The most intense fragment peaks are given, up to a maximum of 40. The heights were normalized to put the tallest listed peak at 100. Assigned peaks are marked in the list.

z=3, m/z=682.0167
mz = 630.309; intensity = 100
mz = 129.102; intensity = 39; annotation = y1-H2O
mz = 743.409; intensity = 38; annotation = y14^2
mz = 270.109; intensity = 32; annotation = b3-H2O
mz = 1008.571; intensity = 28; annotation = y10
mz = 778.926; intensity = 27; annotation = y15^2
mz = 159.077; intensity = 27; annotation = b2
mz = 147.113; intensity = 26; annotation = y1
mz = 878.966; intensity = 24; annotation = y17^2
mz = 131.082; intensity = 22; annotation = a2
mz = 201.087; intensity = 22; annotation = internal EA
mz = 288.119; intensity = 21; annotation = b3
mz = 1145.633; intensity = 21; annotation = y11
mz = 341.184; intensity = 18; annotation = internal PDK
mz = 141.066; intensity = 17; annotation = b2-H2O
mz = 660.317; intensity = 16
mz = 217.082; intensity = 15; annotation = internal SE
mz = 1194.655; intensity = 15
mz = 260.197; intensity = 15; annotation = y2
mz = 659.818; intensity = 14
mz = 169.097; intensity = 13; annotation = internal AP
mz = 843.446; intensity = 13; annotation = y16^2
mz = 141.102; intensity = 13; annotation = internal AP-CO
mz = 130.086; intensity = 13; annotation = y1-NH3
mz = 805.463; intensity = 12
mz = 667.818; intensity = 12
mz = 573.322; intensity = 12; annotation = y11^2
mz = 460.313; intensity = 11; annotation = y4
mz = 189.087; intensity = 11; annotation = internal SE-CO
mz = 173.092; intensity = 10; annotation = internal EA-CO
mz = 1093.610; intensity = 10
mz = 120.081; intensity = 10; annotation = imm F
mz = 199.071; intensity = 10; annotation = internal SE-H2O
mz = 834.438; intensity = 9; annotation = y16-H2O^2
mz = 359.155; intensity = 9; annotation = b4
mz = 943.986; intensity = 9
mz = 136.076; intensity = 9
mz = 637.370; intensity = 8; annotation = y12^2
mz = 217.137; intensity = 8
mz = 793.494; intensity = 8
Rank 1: ASEAEAPDKHGSASFVSLLK
Certainty: confident, 99%
Formula: C89H142N24O31
Theoretical neutral mass: 2043.0273 Da
Matched intensity: 72%
From protein: CDKN2A-interacting protein (CDKN2AIP, Q9NXV6)
Position in protein: 230-249
Neutral mass: 2043.028 Da
Stretches of unproven order: A1-S2, P7-D8, G11-V16, S17-L18

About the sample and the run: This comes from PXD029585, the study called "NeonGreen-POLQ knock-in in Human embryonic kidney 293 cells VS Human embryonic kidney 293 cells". The specimen is from Homo sapiens. Sample conditions: strain: HEK-293T; material: nuclear extract; extract: mNeonGreen-Trap immunoprecipitation. enzyme=trypsin. Run on Orbitrap Exploris 480, fragmented with HCD.